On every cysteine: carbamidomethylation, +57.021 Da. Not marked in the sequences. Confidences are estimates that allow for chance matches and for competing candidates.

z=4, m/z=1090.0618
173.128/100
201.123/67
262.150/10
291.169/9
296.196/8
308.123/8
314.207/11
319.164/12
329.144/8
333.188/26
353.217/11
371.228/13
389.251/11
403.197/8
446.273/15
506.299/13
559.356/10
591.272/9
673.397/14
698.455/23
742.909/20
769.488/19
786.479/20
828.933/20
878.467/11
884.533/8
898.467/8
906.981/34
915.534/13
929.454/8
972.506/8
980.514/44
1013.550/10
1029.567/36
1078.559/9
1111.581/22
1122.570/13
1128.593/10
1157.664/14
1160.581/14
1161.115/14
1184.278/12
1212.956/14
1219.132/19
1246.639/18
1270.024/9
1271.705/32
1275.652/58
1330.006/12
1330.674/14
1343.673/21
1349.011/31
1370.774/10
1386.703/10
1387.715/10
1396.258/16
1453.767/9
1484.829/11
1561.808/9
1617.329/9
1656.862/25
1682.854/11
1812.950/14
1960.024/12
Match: SLLGYSTSALDQTDDKLLDVYVFGVGDNVNKNELNLIASR - firm
Modified residues: none
Calculated monoisotopic mass: 4356.2125 Da
Mass error: +1.3 ppm
Share of listed intensity explained: 58%
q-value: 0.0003
From protein: C3/C5 convertase (si:ch1073-280e3.1, A0A1S3NRD5)
Location: 435-474
Protein's organism: Salmo salar
Neutral mass: 4356.218 Da
Order taken from the database: S1-L2, Y5-L10, D11-D19, Y21-V22, G26-D27, N32-E33, S39-R40
Ion assignments: y2 (262.15), y3 (333.19), y4 (446.27), y5 (559.36), y6 (673.40), y7 (786.48), y9 (1029.57), y10 (1157.66), y11 (1271.71), y12 (1370.77), y13 (1484.83), y13(2+) (742.91), y15 (1656.86), y15(2+) (828.93), y16(2+) (878.47), y17 (1812.95), y17(2+) (906.98), y18 (1960.02), y18(2+) (980.51), y20(2+) (1111.58), y21(2+) (1161.12), y30(2+) (1682.85), b2 (201.12), b3 (314.21), b4 (371.23), y17-NH3(2+) (898.47), b3-H2O (296.20), b4-H2O (353.22), a2 (173.13), internal GYS (308.12), internal DNV (329.14)

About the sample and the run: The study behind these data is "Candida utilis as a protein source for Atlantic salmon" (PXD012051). Sampled organism(s): Salmo salar. The sample: material: blood plasma. The proteins had been digested by trypsin. The instrument was Q Exactive.